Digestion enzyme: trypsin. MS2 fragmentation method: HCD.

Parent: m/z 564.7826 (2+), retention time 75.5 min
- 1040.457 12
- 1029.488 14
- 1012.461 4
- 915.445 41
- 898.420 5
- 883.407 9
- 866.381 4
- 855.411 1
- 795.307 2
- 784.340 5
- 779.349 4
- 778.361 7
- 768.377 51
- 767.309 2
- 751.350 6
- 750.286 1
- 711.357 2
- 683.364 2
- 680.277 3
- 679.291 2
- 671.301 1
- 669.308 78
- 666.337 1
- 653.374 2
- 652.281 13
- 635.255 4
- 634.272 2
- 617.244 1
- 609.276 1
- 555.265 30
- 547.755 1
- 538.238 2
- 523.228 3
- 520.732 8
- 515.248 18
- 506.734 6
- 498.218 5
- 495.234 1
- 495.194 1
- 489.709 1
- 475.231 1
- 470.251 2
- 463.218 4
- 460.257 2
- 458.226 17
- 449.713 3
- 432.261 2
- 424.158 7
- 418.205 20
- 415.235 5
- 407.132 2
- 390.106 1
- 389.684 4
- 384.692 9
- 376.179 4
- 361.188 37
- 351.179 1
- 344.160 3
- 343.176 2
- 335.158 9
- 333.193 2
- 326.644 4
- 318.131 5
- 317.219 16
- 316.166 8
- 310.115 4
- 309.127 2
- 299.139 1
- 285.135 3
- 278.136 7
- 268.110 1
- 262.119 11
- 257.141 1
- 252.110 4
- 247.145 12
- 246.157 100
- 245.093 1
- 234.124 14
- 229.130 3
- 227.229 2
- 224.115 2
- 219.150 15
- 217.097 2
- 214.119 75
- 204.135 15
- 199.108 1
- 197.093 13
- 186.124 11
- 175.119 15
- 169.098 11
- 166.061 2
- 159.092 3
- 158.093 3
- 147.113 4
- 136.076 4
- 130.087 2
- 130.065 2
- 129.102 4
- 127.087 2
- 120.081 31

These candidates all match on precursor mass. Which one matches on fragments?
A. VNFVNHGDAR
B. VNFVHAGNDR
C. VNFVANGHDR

Select A (VNFVNHGDAR). b and y ions matched: 18 for A, 12 for B and 12 for C.

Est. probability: 99%
Peak labels:
175.12 y_1
246.16 y_2
418.21 y_4
555.27 y_5
278.14 y_5²⁺
669.31 y_6
335.16 y_6²⁺
915.45 y_8
458.23 y_8²⁺
1029.49 y_9
515.25 y_9²⁺
214.12 b_2
361.19 b_3
460.26 b_4
711.36 b_6
768.38 b_7
384.69 b_7²⁺
883.41 b_8
158.09 y_1-NH3
229.13 y_2-NH3
538.24 y_5-NH3
652.28 y_6-NH3
326.64 y_6-NH3²⁺
898.42 y_8-NH3
449.71 y_8-NH3²⁺
1012.46 y_9-NH3
506.73 y_9-NH3²⁺
197.09 b_2-NH3
343.18 b_3-H2O
344.16 b_3-NH3
751.35 b_7-NH3
376.18 b_7-NH3²⁺
866.38 b_8-NH3
186.12 a_2
333.19 a_3
432.26 a_4
683.36 a_6
855.41 a_8
219.15 FV-CO internal
224.12 NH-CO internal
234.12 NF-CO internal
247.15 FV internal
252.11 NH internal
262.12 NF internal
310.12 HGD internal
351.18 VNH internal
424.16 NHGD internal
475.23 NFVN internal
120.08 imm. F